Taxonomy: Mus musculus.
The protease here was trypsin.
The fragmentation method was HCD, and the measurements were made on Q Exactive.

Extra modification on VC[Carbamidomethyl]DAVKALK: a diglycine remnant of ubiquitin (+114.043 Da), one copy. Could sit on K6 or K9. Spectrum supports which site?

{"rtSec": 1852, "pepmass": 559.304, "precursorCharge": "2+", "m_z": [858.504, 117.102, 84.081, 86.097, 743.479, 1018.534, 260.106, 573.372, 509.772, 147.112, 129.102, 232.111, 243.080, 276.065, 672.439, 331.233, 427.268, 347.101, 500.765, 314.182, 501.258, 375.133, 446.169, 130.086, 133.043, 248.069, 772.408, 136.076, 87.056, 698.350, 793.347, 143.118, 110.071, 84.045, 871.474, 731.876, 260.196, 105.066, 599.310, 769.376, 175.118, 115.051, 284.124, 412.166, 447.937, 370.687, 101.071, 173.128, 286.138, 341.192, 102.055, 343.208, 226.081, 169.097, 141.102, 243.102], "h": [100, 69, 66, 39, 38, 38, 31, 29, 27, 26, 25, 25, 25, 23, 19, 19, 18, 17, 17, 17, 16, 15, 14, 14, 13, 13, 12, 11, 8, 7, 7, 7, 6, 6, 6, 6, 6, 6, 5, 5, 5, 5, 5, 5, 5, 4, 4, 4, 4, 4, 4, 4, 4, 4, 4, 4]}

The modification must be on K6, not on K9, to fit y_1 at 147.112, y_2 at 260.196 and y_3 at 331.233. The site is K6, and the peptide is written VC[Carbamidomethyl]DAVK[GG]ALK.

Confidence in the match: 99%
Peak identities:
84.081 imm(K-17)
86.097 imm(L/I)
129.102 y_1-18
130.086 y_1-17
133.043 imm(C(cam))
147.112 y_1
232.111 a_2
248.069 internal C[Carbamidomethyl]D-28
260.106 b_2
260.196 y_2
276.065 internal C[Carbamidomethyl]D
286.138 internal DAV
314.182 internal K[GG]A
331.233 y_3
347.101 internal C[Carbamidomethyl]DA
375.133 b_3
427.268 internal K[GG]AL
446.169 b_4
500.765 y_8-18^2
501.258 y_8-17^2
509.772 y_8^2
573.372 y_4
672.439 y_5
743.479 y_6
769.376 b_6-18
858.504 y_7
1018.534 y_8